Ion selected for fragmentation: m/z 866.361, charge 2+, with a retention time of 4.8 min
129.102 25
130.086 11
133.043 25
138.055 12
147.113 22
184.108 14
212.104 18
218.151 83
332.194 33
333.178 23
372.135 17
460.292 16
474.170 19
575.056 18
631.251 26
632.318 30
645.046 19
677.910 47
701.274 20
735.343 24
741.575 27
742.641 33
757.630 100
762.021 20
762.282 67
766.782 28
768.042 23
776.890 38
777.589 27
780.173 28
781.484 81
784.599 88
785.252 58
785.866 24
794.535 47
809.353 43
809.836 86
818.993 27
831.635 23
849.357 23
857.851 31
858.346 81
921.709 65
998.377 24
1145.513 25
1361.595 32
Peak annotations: 147.113 = y1, 218.151 = y2, 332.194 = y3, 460.292 = y4, 212.104 = b2, 372.135 = b3, 129.102 = y1-H2O, 130.086 = y1-NH3, 184.108 = a2, 857.851 = parent-NH3^2, 133.043 = C(cam) immonium
Hits:
1. NPC[Carbamidomethyl]TDGTHDC[Carbamidomethyl]NKNAK (prob. 0.99)
Mods: carbamidomethylation on C3 and carbamidomethylation on C10
Chemical formula: C66H106N24O27S2
Monoisotopic mass: 1730.7101 Da
Explained intensity: 18%
Protein: Thrombospondin-1 (Thbs1, P35441)
Position in protein: 648-662
Protein's organism: Mus musculus
Order not shown by the fragments: N1-P2, T4-N11

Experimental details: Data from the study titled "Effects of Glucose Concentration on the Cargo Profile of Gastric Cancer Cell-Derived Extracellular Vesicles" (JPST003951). organism=Mus musculus. Experimental condition: strain: GAN-KP gastric cancer cells; material: extracellular vesicles from conditioned medium. The proteins were cleaved with trypsin. The mass spectrometer was Q Exactive.